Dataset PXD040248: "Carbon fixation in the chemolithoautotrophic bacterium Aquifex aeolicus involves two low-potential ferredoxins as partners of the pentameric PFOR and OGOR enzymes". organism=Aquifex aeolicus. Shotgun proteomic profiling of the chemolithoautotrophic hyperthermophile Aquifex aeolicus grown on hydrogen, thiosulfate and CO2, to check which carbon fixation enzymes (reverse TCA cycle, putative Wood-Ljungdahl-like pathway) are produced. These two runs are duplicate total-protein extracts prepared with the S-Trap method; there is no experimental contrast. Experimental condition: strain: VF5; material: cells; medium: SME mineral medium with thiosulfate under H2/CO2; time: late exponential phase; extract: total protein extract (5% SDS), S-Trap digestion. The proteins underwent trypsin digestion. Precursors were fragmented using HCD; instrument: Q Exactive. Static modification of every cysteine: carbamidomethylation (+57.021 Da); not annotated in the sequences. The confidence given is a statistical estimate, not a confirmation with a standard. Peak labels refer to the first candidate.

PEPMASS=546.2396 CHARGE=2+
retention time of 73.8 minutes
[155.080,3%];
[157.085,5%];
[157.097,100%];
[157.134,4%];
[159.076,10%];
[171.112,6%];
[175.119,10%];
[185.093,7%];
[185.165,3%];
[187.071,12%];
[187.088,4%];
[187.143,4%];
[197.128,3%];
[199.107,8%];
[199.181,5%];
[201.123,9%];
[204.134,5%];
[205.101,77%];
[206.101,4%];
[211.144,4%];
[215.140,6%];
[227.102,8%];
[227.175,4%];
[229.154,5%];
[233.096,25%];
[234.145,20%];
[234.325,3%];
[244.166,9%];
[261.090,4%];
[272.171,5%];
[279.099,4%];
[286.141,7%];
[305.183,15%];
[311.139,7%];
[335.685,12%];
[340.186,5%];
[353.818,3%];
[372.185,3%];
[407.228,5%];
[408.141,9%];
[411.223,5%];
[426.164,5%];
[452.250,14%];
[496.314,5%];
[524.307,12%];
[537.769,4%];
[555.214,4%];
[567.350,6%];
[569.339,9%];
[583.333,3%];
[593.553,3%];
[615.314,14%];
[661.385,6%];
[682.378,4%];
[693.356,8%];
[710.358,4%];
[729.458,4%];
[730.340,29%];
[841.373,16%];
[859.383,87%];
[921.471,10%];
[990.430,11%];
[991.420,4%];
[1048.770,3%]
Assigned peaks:
- 234.145: y2
- 305.183: y3
- 452.250: y4
- 615.314: y5
- 730.340: y6
- 859.383: y7
- 990.430: y8
- 233.096: b2
- 841.373: y7-H2O
- 205.101: a2
- 159.076: internal AS
- 261.090: internal ME
- 279.099: internal DY
- 311.139: internal YF
- 408.141: internal EDY
- 426.164: internal DYF
- 206.101: a2 isotope
Peptide candidates:
  TMEDYFASK	0.99
Modifications: none
Formula: C48H70N10O17S
Error: +0.5 ppm
From protein: UDP-N-acetylmuramoyl-L-alanyl-D-glutamate--2,6-diaminopimelate ligase (murE, O67631)
Taxon: Aquifex aeolicus
Residues the ladder does not order: S8-K9
Probable co-eluting peptide: GIDISAQYPK/2 at m/z 546.29, with b2 171.112, y2 244.166, b3 286.141, y3 407.228, y6 693.356, y8 921.471